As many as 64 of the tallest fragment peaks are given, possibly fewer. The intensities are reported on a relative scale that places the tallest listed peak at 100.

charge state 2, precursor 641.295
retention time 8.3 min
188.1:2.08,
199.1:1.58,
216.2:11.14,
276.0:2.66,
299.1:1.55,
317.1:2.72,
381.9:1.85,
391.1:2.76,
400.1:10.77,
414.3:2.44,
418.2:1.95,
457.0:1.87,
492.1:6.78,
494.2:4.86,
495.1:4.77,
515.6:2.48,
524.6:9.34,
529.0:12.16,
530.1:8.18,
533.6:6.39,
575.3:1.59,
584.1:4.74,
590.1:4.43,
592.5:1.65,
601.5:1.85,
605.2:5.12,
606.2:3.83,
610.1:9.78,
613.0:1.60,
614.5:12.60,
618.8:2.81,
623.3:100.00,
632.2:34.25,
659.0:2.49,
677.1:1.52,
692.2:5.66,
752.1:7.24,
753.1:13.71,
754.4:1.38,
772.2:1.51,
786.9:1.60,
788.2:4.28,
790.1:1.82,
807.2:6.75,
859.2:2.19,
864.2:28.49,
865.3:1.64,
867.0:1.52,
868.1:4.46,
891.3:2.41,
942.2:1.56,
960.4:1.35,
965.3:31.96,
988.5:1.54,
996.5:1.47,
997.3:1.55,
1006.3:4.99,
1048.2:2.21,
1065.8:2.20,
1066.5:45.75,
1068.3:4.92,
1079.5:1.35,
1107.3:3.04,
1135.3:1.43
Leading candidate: NTTTGDSLTDEK
How sure: 99%
PTMs: none
Calculated monoisotopic mass: 1280.5732 Da
Share of listed intensity explained: 49%
Backbone bonds with an ion: 11 of 11
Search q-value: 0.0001
Order not shown by the fragments: none
Marked peaks: 276.0 (y2), 391.1 (y3), 492.1 (y4), 605.2 (y5), 692.2 (y6), 807.2 (y7), 864.2 (y8), 965.3 (y9), 1066.5 (y10), 533.6 (y10++), 584.1 (y11++), 216.2 (b2), 317.1 (b3), 590.1 (b6), 891.3 (b9), 1006.3 (b10), 1135.3 (b11), 524.6 (y10-H2O++), 400.1 (b4-H2O), 188.1 (a2), 1107.3 (a11), 632.2 (precursor-H2O++), 865.3 (y8 isotope)

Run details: The digestion used trypsin. Tandem mass spectra were obtained on Orbitrap Fusion Lumos by means of CID fragmentation. Low-resolution MS/MS; allow 0.5 m/z on fragment masses.